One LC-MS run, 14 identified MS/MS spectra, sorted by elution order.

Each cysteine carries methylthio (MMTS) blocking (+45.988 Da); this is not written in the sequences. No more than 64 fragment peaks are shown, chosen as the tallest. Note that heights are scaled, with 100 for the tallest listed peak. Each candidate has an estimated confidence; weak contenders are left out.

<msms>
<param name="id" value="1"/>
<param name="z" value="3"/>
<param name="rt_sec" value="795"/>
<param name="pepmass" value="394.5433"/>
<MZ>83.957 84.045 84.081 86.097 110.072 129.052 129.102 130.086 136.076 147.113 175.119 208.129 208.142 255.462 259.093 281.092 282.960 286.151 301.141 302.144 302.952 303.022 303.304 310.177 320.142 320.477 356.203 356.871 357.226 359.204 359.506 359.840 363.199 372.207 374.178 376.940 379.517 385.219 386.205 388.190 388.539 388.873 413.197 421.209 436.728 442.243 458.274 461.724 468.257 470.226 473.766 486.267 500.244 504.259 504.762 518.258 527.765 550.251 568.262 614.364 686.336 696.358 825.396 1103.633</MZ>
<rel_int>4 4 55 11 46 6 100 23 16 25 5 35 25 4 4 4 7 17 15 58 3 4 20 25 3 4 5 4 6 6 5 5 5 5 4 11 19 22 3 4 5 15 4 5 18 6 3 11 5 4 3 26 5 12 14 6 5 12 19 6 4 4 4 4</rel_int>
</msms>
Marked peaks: 147.113 y1; 310.177 y2; 568.262 y4; 696.358 y5; 286.151 b2; 385.219 b3; 486.267 b4; 614.364 b5; 372.207 b6++; 436.728 b7++; 518.258 b8++; 129.102 y1-H2O; 130.086 y1-NH3; 421.209 y3-H2O; 550.251 y4-H2O; 504.259 y8-H2O++; 468.257 b4-H2O; 363.199 b6-H2O++; 357.226 a3; 458.274 a4; 388.539 p-H2O+++; 388.873 p-NH3+++; 84.045 Imm-E-H2O; 84.081 Imm-K-NH3; 136.076 Imm-Y; 504.762 y8-H2O++ iso1
Best hit: REVTKEEYK
Posterior probability: 99%
Protein match: PHD and RING finger domain-containing protein 1 (Phrf1, A6H619) | Position in protein: 1618-1626

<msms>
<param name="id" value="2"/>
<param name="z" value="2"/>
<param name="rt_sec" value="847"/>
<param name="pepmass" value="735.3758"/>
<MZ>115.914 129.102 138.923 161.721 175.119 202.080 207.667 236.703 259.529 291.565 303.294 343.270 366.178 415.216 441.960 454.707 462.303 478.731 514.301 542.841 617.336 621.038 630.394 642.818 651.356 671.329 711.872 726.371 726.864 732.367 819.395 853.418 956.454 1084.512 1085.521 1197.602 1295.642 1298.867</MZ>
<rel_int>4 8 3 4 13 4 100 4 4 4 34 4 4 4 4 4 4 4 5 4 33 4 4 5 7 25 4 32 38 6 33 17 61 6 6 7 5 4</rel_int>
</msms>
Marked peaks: 175.119 y1; 617.336 y5; 732.367 y6; 819.395 y7; 956.454 y8; 478.731 y8++; 1084.512 y9; 1197.602 y10; 642.818 y11++; 671.329 y12++; 514.301 b5; 651.356 b6; 853.418 b8; 1295.642 b12; 726.371 p-H2O++; 726.864 p-NH3++; 1085.521 y9 iso1
Best hit: KGSLQHSDQSVQR
Posterior probability: 99%
Protein match: Transcription termination factor 2 (Ttf2, Q5NC05) | Position in protein: 357-369

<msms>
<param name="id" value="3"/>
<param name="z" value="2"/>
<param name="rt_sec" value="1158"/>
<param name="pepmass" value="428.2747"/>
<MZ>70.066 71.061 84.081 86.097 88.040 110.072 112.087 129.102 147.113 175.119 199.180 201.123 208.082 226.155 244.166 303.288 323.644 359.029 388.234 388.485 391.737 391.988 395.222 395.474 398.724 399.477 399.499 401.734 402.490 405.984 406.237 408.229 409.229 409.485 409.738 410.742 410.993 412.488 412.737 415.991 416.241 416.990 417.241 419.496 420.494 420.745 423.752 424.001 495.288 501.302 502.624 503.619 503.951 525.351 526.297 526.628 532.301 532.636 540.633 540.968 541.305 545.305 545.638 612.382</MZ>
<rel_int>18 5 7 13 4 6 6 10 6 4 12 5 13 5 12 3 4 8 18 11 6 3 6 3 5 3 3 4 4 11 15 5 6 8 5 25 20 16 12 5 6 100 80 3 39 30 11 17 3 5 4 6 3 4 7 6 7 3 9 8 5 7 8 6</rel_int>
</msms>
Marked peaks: 147.113 y1; 244.166 y2; 525.351 b5; 612.382 b6; 129.102 y1-H2O; 226.155 y2-H2O; 70.066 Imm-P; 84.081 Imm-K-NH3; 112.087 Imm-R-NH3
Best hit: RAVVVSPK
Posterior probability: 90%
Protein match: Cyclin-K (Ccnk, O88874) | Position in protein: 336-343

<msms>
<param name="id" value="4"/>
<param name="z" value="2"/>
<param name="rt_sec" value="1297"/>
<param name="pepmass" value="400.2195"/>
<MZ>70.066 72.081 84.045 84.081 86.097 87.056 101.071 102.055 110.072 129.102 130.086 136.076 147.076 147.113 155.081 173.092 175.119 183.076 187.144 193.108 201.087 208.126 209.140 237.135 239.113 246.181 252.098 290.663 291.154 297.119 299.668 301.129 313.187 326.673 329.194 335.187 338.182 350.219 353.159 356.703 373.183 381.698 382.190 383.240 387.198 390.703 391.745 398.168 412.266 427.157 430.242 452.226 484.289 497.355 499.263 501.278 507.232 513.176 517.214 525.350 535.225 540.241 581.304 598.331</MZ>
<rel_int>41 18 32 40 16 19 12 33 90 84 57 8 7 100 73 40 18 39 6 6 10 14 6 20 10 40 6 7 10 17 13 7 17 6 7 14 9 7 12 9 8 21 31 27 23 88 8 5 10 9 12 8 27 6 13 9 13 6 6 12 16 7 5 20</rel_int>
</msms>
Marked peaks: 147.113 y1; 313.187 y5++; 356.703 y6++; 427.157 b4; 540.241 b5; 129.102 y1-H2O; 130.086 y1-NH3; 147.076 a2; 84.081 Imm-K-NH3; 86.097 Imm-L/I; 110.072 Imm-H
Best hit: SSHDLLK
Posterior probability: 99%
Protein match: Spliceosome-associated protein CWC27 homolog (Cwc27, Q3TKY6) | Position in protein: 231-237

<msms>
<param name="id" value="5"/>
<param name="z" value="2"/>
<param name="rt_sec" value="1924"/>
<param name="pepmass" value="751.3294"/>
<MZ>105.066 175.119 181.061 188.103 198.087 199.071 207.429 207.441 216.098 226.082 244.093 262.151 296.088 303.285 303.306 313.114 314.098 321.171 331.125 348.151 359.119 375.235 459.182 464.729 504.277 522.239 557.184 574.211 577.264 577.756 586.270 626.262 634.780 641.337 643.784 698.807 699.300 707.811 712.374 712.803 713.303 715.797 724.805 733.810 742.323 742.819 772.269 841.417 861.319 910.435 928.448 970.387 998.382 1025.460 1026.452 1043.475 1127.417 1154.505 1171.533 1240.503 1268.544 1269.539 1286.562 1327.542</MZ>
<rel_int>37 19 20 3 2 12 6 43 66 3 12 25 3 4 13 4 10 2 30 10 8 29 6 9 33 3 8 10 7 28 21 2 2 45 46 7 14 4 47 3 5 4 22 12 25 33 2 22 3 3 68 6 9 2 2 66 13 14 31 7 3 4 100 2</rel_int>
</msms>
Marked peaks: 175.119 y1; 262.151 y2; 375.235 y3; 504.277 y4; 641.337 y5; 712.374 y6; 841.417 y7; 928.448 y8; 464.729 y8++; 1043.475 y9; 522.239 y9++; 1171.533 y10; 586.270 y10++; 1286.562 y11; 643.784 y11++; 707.811 y12++; 216.098 b2; 331.125 b3; 459.182 b4; 574.211 b5; 861.319 b8; 998.382 b9; 1127.417 b10; 1240.503 b11; 1327.542 b12; 910.435 y8-H2O; 1025.460 y9-H2O; 1026.452 y9-NH3; 1154.505 y10-NH3; 577.264 y10-H2O++; 577.756 y10-NH3++; 1268.544 y11-H2O; 1269.539 y11-NH3; 634.780 y11-H2O++; 698.807 y12-H2O++; 699.300 y12-NH3++; 198.087 b2-H2O; 199.071 b2-NH3; 313.114 b3-H2O; 314.098 b3-NH3; 557.184 b5-NH3; 772.269 b7-H2O; 188.103 a2; 970.387 a9; 742.323 p-H2O++; 742.819 p-NH3++; 244.093 internal-QD; 359.119 internal-DQD
Best hit: SQDQDSEAHELSR
Posterior probability: 99%
Protein match: Zinc finger CCCH domain-containing protein 18 (Zc3h18, Q0P678) | Position in protein: 75-87

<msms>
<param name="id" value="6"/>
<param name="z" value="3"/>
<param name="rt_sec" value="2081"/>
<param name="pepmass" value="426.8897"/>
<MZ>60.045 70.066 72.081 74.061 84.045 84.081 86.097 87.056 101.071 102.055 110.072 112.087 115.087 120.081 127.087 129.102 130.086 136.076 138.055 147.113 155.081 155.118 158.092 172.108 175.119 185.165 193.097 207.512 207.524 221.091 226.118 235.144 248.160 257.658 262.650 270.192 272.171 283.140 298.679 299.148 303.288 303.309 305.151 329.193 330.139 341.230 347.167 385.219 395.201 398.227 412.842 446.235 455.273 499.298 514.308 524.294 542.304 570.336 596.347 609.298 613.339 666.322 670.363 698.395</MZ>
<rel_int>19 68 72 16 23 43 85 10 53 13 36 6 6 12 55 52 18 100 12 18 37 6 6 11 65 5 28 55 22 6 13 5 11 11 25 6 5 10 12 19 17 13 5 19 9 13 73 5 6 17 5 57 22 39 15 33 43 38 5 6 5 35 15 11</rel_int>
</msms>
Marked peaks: 175.119 y1; 347.167 y3; 446.235 y4; 609.298 y5; 305.151 y5++; 666.322 y6; 270.192 b2; 341.230 b3; 455.273 b4; 542.304 b5; 613.339 b6; 670.363 b7; 158.092 y1-NH3; 330.139 y3-NH3; 127.087 b2-NH3++; 524.294 b5-H2O; 262.650 b5-H2O++; 514.308 a5; 193.097 internal-GY-CO; 221.091 internal-GY; 60.045 Imm-S; 72.081 Imm-V; 86.097 Imm-L/I; 87.056 Imm-N; 112.087 Imm-R-NH3; 136.076 Imm-Y
Best hit: RIANSAGYVGDR
Posterior probability: 99%
Protein match: BCL-6 corepressor (Bcor, Q8CGN4) | Position in protein: 970-981
Looks chimeric with: GPQAGLGPR, 2+, precursor 426.74. Ions: 155.081 b2; 272.171 y2; 283.140 b3; 329.193 y3; 499.298 y5; 570.336 y6; 698.395 y7

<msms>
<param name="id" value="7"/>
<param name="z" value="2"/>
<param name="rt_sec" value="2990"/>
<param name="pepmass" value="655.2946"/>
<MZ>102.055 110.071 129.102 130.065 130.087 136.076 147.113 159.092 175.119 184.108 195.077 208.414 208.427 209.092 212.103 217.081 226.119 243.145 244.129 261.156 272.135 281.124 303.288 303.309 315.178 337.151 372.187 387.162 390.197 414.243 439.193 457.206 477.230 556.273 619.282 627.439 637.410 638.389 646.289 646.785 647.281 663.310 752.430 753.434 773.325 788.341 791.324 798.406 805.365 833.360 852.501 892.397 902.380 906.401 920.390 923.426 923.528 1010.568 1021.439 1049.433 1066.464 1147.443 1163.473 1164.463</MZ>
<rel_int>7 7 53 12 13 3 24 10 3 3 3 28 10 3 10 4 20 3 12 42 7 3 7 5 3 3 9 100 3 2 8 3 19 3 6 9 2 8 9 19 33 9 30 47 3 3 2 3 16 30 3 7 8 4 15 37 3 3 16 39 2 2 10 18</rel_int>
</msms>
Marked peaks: 147.113 y1; 261.156 y2; 390.197 y3; 477.230 y4; 663.310 y5; 923.426 y7; 272.135 b2; 387.162 b3; 647.281 b5; 833.360 b6; 920.390 b7; 1049.433 b8; 1163.473 b9; 129.102 y1-H2O; 130.087 y1-NH3; 243.145 y2-H2O; 244.129 y2-NH3; 372.187 y3-H2O; 906.401 y7-NH3; 902.380 b7-H2O; 619.282 a5; 805.365 a6; 892.397 a7; 1021.439 a8; 646.289 p-H2O++; 646.785 p-NH3++; 217.081 internal-SE; 102.055 Imm-E; 136.076 Imm-Y; 159.092 Imm-W
Best hit: RDDPYWSENK
Posterior probability: 99%
Protein match: SAFB-like transcription modulator (Sltm, Q8CH25) | Position in protein: 735-744

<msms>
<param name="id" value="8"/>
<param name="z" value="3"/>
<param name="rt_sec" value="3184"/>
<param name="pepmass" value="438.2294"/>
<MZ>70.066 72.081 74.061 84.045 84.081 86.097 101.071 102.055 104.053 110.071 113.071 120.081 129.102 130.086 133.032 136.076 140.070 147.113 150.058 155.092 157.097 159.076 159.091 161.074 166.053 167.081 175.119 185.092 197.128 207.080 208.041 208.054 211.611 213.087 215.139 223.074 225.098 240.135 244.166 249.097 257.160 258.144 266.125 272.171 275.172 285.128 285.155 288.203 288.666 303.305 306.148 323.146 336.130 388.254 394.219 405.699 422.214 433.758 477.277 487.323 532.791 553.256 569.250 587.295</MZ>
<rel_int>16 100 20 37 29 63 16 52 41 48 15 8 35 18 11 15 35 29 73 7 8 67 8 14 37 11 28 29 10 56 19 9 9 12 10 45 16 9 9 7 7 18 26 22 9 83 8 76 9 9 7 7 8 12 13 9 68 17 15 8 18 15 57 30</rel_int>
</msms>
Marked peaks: 147.113 y1; 74.061 y1++; 275.172 y2; 388.254 y3; 487.323 y4; 244.166 y4++; 433.758 y7++; 477.277 y8++; 129.102 y1-H2O; 130.086 y1-NH3; 257.160 y2-H2O; 258.144 y2-NH3; 532.791 y9-H2O++; 213.087 b2-H2O; 102.055 a1; 72.081 Imm-V; 84.045 Imm-E-H2O; 84.081 Imm-K-NH3; 86.097 Imm-L/I; 101.071 Imm-Q; 110.071 Imm-H
Best hit: ETESHLEVLQK
Posterior probability: 99%
Protein match: MORC family CW-type zinc finger protein 4 (Morc4, Q8BMD7) | Position in protein: 853-863

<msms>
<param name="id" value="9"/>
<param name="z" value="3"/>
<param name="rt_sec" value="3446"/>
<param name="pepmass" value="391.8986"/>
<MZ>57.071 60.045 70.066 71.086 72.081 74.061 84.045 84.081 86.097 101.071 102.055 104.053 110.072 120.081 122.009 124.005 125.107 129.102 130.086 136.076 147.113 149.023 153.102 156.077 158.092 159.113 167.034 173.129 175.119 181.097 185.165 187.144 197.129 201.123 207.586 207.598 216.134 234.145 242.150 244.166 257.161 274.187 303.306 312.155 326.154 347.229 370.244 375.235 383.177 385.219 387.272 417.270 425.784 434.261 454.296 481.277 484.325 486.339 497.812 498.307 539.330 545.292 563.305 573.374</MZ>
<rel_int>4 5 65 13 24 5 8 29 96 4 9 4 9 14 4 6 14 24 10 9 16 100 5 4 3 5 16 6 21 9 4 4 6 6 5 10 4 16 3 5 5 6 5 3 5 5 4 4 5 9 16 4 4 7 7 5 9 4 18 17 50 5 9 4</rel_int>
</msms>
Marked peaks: 147.113 y1; 74.061 y1++; 234.145 y2; 347.229 y3; 434.261 y4; 563.305 y5; 257.161 b2; 385.219 b3; 498.307 b4; 129.102 y1-H2O; 130.086 y1-NH3; 216.134 y2-H2O; 545.292 y5-H2O; 120.081 b2-H2O++; 481.277 b4-NH3; 60.045 Imm-S; 84.045 Imm-E-H2O; 84.081 Imm-K-NH3; 86.097 Imm-L/I; 101.071 Imm-Q; 102.055 Imm-E
Best hit: KQQLLESLSK
Posterior probability: 99%
Protein match: Centrosomal protein of 55 kDa (Cep55, Q8BT07) | Position in protein: 114-123

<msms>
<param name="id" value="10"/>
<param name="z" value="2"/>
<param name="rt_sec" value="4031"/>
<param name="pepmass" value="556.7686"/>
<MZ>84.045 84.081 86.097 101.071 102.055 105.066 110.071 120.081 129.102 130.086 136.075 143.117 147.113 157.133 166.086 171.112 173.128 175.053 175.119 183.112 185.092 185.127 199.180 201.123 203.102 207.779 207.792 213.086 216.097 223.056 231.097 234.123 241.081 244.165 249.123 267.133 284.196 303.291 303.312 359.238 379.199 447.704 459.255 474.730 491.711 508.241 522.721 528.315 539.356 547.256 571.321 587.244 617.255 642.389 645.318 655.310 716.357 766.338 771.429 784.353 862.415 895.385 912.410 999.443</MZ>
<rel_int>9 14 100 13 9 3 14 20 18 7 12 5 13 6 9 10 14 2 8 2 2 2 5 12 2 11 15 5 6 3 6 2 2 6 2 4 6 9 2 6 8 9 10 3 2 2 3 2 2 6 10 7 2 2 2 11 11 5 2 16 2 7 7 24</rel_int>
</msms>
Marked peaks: 147.113 y1; 379.199 y3; 508.241 y4; 655.310 y5; 784.353 y6; 912.410 y7; 999.443 y8; 201.123 b2; 129.102 y1-H2O; 130.086 y1-NH3; 766.338 y6-H2O; 895.385 y7-NH3; 447.704 y7-H2O++; 491.711 y8-NH3++; 183.112 b2-H2O; 173.128 a2; 203.102 internal-ET-CO; 213.086 internal-ET-H2O; 216.097 internal-SQ; 231.097 internal-ET; 84.045 Imm-E-H2O; 84.081 Imm-K-NH3; 86.097 Imm-L/I; 101.071 Imm-Q; 102.055 Imm-E; 120.081 Imm-F
Best hit: ISQEFETMK
Posterior probability: 99%
Protein match: GRIP and coiled-coil domain-containing protein 2 (Gcc2, Q8CHG3) | Position in protein: 496-504

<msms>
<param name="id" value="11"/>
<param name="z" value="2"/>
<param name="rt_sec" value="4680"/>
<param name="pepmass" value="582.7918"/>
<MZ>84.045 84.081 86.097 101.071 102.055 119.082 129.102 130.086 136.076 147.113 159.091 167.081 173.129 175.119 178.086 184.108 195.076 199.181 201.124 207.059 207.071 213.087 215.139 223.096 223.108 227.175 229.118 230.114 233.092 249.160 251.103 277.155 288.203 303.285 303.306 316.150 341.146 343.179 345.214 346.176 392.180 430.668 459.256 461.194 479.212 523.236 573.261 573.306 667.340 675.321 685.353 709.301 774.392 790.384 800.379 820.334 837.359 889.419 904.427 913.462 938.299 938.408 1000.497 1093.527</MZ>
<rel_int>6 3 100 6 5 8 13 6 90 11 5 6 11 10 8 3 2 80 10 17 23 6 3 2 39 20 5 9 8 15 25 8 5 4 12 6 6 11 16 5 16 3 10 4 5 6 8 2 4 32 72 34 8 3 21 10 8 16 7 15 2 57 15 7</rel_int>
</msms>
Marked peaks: 147.113 y1; 523.236 y4; 709.301 y6; 837.359 y7; 938.408 y8; 227.175 b2; 129.102 y1-H2O; 130.086 y1-NH3; 820.334 y7-NH3; 461.194 y8-NH3++; 199.181 a2; 84.045 Imm-E-H2O; 84.081 Imm-K-NH3; 86.097 Imm-L/I; 101.071 Imm-Q; 102.055 Imm-E
Best hit: LITQGENCIK
Posterior probability: 99%
Protein match: Complement C3 (C3, P01027) | Position in protein: 713-722
Looks chimeric with: YSLDPENPTK, 2+, precursor 582.28. Ions: 251.103 b2; 345.214 y3; 459.256 y4; 479.212 b4; 685.353 y6; 800.379 y7; 913.462 y8; 1000.497 y9

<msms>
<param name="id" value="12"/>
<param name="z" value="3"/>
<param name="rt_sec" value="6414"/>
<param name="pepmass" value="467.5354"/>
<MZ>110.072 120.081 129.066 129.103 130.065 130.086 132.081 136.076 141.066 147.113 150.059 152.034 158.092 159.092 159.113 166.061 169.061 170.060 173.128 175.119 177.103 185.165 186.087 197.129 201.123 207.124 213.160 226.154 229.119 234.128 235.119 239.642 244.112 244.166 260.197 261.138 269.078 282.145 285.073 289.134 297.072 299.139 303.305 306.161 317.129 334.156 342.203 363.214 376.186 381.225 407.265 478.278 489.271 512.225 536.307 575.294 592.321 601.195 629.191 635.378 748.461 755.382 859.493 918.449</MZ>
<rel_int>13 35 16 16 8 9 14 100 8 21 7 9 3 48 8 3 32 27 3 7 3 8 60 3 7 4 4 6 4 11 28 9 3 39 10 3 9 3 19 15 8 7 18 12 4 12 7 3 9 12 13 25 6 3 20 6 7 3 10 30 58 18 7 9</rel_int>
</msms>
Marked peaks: 147.113 y1; 244.166 y2; 381.225 y3; 478.278 y4; 239.642 y4++; 592.321 y5; 755.382 y6; 918.449 y7; 334.156 b2; 129.103 y1-H2O; 130.086 y1-NH3; 226.154 y2-H2O; 363.214 y3-H2O; 575.294 y5-NH3; 306.161 a2; 512.225 internal-YNPH; 110.072 Imm-H; 120.081 Imm-F; 136.076 Imm-Y; 159.092 Imm-W
Best hit: WFCYYNPHPK
Posterior probability: 99%
Protein match: MORC family CW-type zinc finger protein 4 (Morc4, Q8BMD7) | Position in protein: 448-457

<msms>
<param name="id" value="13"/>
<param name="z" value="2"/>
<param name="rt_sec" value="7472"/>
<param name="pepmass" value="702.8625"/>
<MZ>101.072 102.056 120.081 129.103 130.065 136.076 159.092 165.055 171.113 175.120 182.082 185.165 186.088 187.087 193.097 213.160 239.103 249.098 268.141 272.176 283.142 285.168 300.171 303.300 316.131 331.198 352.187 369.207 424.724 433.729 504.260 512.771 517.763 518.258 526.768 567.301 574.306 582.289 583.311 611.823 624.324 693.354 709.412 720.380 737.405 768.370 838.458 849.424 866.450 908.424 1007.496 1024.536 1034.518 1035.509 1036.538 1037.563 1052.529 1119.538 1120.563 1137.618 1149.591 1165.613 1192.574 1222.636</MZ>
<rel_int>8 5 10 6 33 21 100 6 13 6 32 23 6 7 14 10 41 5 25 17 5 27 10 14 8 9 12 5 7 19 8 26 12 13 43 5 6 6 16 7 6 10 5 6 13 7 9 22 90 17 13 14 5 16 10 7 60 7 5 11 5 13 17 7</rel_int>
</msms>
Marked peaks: 331.198 y3; 908.424 y8; 1007.496 y9; 1192.574 y11; 213.160 b2; 129.103 y1-H2O; 185.165 a2; 101.072 Imm-Q; 102.056 Imm-E
Best hit: VLGQVSCELVSPK
Posterior probability: 90%
Protein match: Exosome complex component RRP45 (Exosc9, Q9JHI7) | Position in protein: 55-67

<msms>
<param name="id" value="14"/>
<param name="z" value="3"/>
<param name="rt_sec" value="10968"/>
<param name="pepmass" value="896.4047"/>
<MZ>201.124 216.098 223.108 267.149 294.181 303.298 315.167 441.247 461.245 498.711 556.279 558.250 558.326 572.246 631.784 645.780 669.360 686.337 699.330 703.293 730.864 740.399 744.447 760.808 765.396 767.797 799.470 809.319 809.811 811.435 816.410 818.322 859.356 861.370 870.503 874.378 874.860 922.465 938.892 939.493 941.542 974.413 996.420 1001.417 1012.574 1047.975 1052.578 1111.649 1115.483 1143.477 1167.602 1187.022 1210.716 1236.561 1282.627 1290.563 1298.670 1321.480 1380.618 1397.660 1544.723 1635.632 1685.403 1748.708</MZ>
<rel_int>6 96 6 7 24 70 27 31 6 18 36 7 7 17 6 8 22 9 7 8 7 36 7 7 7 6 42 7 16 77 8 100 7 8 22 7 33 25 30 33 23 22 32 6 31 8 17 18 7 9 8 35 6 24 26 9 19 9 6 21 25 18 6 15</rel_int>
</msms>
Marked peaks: 294.181 y2; 441.247 y3; 556.279 y4; 669.360 y5; 740.399 y6; 811.435 y7; 939.493 y8; 1052.578 y9; 1167.602 y10; 1282.627 y11; 1397.660 y12; 699.330 y12++; 1544.723 y13; 1047.975 y17++; 1187.022 y19++; 1236.561 y20++; 216.098 b2; 315.167 b3; 859.356 b7; 996.420 b8; 498.711 b8++; 1143.477 b9; 572.246 b9++; 1290.563 b10; 645.780 b10++; 703.293 b11++; 760.808 b12++; 1635.632 b13; 818.322 b13++; 1748.708 b14; 874.860 b14++; 938.892 b15++; 974.413 b16++; 922.465 y8-NH3; 461.245 y8-H2O++; 1380.618 y12-NH3; 809.319 b13-H2O++; 809.811 b13-NH3++; 1001.417 b17-NH3++; 1115.483 b19-NH3++
Best hit: TNVYDHEHFFDDDLQAAIDFFK
Posterior probability: 99%
Protein match: Little elongation complex subunit 1 (Ice1, E9Q286) | Position in protein: 316-337

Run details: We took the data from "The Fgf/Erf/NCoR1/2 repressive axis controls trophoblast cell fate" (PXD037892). Sample: Mus musculus. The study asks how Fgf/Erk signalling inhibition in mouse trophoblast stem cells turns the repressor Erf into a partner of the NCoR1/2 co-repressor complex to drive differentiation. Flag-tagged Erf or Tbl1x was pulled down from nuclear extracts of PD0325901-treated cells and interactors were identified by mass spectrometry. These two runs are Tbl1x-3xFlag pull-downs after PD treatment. Sample details: strain: TSGFP trophoblast stem cell line; material: trophoblast stem cells; genotype: Tbl1x-3xFlag overexpression; treatment: PD0325901; dose: 3 µM; extract: anti-FLAG co-immunoprecipitation of nuclear extract, on-bead digest; method: Q Exactive HF. Digestion enzyme: trypsin. Fragmentation technique: HCD.